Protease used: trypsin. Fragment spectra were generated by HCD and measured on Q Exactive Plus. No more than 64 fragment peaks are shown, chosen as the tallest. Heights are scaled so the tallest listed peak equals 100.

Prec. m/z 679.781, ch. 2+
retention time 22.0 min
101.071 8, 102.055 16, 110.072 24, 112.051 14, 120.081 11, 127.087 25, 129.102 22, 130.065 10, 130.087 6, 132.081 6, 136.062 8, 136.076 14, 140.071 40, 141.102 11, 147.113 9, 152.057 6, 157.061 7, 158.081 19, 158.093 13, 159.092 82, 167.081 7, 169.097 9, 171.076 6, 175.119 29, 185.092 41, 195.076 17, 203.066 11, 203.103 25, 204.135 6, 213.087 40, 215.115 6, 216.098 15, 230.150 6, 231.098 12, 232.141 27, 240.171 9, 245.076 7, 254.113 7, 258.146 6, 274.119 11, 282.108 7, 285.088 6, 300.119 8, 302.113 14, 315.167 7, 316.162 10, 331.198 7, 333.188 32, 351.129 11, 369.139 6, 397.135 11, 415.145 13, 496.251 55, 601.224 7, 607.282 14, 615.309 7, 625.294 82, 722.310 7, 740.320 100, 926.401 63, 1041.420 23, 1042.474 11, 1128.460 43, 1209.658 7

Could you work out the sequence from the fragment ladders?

The neutral mass calculated from the precursor m/z 679.781 and charge 2+ is 1357.547 Da.

The y ladder begins at 19.018 (water plus a proton) and is read from the C-terminus:
y1 175.119: +156.101 = R
y2 232.141: +57.022 = G
y3 333.188: +101.047 = T
y4 496.251: +163.063 = Y
y5 625.294: +129.043 = E
y6 740.320: +115.026 = D
y7 926.401: +186.081 = W
y8 1041.420: +115.019 = D
y9 1128.460: +87.040 = S
From: last y ion; to: whole peptide (MH+); difference: 230.09 = a gap, perhaps E + T, or M + V

These steps get as far as <gap 230.09>SDWDEYTGR, leaving the gaps open.

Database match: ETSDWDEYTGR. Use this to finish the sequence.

ET accounts for the 230.09 gap (calc. 230.090).
The peptide's calculated mass is 1357.542 Da.

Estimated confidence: almost certain
Ion assignments:
102.055	a1
136.076	imm. Y
158.093	y1-NH3
159.092	imm. W
175.119	y1
203.066	SD internal
203.103	a2
213.087	b2-H2O
215.115	y2-NH3
231.098	b2
232.141	y2
245.076	DE internal
274.119	DW-CO internal
300.119	b3-H2O
302.113	DW internal
316.162	y3-NH3
333.188	y3
415.145	b4-H2O
496.251	y4
601.224	b5-H2O
607.282	y5-H2O
625.294	y5
722.310	y6-H2O
740.320	y6
926.401	y7
1041.420	y8
1128.460	y9